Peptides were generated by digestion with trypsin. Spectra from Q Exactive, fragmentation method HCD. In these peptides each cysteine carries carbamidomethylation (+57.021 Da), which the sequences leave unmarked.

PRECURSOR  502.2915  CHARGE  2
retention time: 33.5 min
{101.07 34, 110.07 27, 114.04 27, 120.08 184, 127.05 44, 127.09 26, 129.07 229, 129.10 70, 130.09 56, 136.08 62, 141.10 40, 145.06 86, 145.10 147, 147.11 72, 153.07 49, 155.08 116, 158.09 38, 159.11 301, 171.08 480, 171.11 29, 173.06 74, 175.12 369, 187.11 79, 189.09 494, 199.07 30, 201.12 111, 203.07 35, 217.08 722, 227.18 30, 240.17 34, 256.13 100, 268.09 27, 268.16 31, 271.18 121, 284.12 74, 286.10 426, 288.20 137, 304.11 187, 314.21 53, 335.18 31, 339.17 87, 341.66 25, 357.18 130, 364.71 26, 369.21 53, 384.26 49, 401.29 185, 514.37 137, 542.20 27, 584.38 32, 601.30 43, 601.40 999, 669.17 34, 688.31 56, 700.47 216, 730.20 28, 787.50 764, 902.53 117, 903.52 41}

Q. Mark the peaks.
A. 175.12 = y1 | 288.20 = y2 | 401.29 = y3 | 514.37 = y4 | 601.40 = y5 | 700.47 = y6 | 787.50 = y7 | 902.53 = y8 | 217.08 = b2 | 304.11 = b3 | 158.09 = y1-NH3 | 271.18 = y2-NH3 | 384.26 = y3-NH3 | 199.07 = b2-H2O | 286.10 = b3-H2O | 189.09 = a2 | 159.11 = int SV-CO | 187.11 = int SV | 201.12 = int SL | 203.07 = int DS | 227.18 = int LI | 314.21 = int SLI

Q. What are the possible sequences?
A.
#1 TDSVSLILR (confident)

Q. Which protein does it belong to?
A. Inter-alpha-trypsin inhibitor heavy chain H3 isoform X1 (LOC106583443, A0A1S3P657), residues 813 to 821 (shared; other genes: 1).

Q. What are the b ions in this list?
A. b2 and b3.

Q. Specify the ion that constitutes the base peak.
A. m/z 601.40 is due to y5, that is, the last 5 residues (SLILR), charge 1+.